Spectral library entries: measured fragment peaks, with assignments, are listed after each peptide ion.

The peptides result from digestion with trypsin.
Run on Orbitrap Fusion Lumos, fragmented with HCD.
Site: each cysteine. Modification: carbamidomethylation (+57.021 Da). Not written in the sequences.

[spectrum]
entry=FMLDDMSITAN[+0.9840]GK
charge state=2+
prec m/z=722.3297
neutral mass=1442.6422
m/z, intensité %, attribution
120.081, 27, F immonium
129.103, 4, y1-H2O
147.114, 3, y1
158.097, 4, 
172.116, 2, 
175.087, 3, 
186.125, 2, y2-H2O
201.124, 4, int(SI)
203.119, 98, 
204.135, 22, y2
217.138, 9, int(ML-CO)
219.081, 2, int(MS)
229.119, 4, int(LD)
231.114, 2, 
245.133, 3, int(ML)
251.123, 100, a2
253.117, 3, 
262.091, 3, 
279.118, 32, b2
284.162, 2, int(SIT-H2O)
288.120, 2, int(TAN[+0.9840])
301.152, 4, y3-H2O
302.173, 2, int(SIT)
306.162, 3, 
314.155, 2, 
316.098, 2, int(DMS-H2O)
319.163, 33, y3
334.109, 3, int(DMS)
334.157, 3, 
344.147, 11, int(LDD)
355.200, 2, 
360.161, 3, int(MLD)
362.104, 3, int(DDM)
372.190, 4, y4-H2O
390.200, 20, y4
399.190, 2, 
413.169, 3, 
429.183, 2, 
431.126, 7, 
449.136, 4, int(DDMS)
463.199, 2, 
473.238, 6, y5-H2O
475.188, 4, int(MLDD)
491.249, 33, y5
507.230, 2, b4
526.254, 2, 
530.231, 2, 
544.211, 6, 
562.221, 4, 
586.323, 2, y6-H2O
604.333, 8, y6
645.259, 2, 
657.296, 2, 
663.269, 2, 
673.356, 3, y7-H2O
691.366, 15, y7
698.284, 2, 
716.296, 2, 
822.407, 8, y8
937.436, 8, y9
1034.453, 2, y10-H2O
1052.463, 14, y10
1147.538, 2, y11-H2O
1165.548, 13, y11
Conf.: 99%